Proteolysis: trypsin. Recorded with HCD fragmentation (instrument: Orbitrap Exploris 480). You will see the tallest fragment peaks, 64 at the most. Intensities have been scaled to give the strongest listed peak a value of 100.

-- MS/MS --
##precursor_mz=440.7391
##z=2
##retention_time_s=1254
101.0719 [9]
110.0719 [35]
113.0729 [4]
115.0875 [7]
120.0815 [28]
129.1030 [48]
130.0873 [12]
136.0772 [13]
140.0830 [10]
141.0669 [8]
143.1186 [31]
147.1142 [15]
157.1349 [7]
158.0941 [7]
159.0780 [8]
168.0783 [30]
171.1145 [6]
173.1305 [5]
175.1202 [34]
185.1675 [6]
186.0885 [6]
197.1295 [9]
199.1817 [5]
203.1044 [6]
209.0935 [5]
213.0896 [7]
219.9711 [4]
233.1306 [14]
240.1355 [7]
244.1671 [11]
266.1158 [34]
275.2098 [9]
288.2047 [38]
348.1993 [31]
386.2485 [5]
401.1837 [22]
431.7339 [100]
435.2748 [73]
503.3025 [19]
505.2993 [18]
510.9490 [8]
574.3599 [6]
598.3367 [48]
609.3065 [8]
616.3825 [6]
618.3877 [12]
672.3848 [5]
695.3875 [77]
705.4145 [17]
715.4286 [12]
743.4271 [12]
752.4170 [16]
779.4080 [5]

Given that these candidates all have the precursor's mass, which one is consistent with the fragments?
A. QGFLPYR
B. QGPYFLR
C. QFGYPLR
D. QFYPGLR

B
Matching b and y ions: 5 for A, 8 for B, 3 for C and 3 for D.

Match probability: 99%
Assignments: 175.1202 y(1); 288.2047 y(2); 435.2748 y(3); 598.3367 y(4); 695.3875 y(5); 348.1993 y(5)²⁺; 752.4170 y(6); 186.0885 b(2); 168.0783 b(2)-H2O; 266.1158 b(3)-NH3; 101.0719 a(1); 158.0941 a(2); 431.7339 precursor-H2O²⁺; 120.0815 imm. F; 136.0772 imm. Y